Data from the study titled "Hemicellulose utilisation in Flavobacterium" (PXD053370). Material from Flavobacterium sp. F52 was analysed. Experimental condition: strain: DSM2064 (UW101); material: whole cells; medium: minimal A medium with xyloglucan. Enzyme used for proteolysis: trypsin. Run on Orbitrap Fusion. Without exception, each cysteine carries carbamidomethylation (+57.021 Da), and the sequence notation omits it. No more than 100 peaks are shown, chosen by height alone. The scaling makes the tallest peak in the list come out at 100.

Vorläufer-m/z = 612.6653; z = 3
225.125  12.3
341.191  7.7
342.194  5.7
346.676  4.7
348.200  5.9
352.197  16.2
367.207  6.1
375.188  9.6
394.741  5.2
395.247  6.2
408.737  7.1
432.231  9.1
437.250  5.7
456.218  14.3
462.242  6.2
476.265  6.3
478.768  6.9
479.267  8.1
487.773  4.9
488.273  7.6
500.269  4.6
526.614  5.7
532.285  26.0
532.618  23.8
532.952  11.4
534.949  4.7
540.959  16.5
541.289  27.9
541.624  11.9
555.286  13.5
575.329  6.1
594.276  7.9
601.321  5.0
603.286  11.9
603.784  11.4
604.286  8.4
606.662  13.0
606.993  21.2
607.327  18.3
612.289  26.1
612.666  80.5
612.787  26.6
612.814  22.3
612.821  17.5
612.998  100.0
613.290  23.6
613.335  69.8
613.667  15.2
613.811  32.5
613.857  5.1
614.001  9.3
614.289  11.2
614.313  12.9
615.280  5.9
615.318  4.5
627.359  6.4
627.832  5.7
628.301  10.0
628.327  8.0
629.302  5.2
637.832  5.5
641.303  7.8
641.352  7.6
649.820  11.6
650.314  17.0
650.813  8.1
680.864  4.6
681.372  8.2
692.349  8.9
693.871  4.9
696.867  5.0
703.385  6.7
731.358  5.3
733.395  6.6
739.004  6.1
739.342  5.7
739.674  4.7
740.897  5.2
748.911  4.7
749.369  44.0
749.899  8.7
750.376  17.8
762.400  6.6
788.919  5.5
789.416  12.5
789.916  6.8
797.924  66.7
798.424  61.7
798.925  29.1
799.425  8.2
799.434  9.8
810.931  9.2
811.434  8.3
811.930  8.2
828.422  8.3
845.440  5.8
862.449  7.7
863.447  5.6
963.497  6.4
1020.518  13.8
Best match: (+26.02)-SKPHLNIGTIGHVDHGK - moderate
Observed mass: 1834.974 Da
Annotation:
* 225.125 = b2-NH3
* 341.191 = y3
* 346.676 = y6++
* 348.200 = int PHL
* 352.197 = b6++
* 375.188 = y7++
* 408.737 = b7++
* 437.250 = b8++
* 456.218 = y4
* 462.242 = int PHLN
* 476.265 = b4
* 478.768 = b9-H2O++
* 479.267 = b9-H2O++ isotope
* 487.773 = b9++
* 532.285 = y15+++
* 532.618 = y15+++ isotope
* 532.952 = y15+++ 2nd isotope
* 555.286 = y5
* 575.329 = int PHLNI
* 606.662 = precursor-H2O+++
* 606.993 = precursor-NH3+++
* 607.327 = precursor-NH3+++ isotope
* 612.666 = precursor+++
* 641.352 = b12++
* 680.864 = y13++
* 692.349 = y6
* 703.385 = b6
* 731.358 = y7-H2O
* 749.369 = y7
* 750.376 = y7 isotope
* 788.919 = y15-H2O++
* 789.416 = y15-NH3++
* 789.916 = y15-NH3++ isotope
* 797.924 = y15++
* 798.424 = y15++ isotope
* 798.925 = y15++ 2nd isotope
* 799.425 = y15++ 3rd isotope
* 845.440 = b16++
* 862.449 = y8
* 863.447 = y8 isotope
* 963.497 = y9
* 1020.518 = y10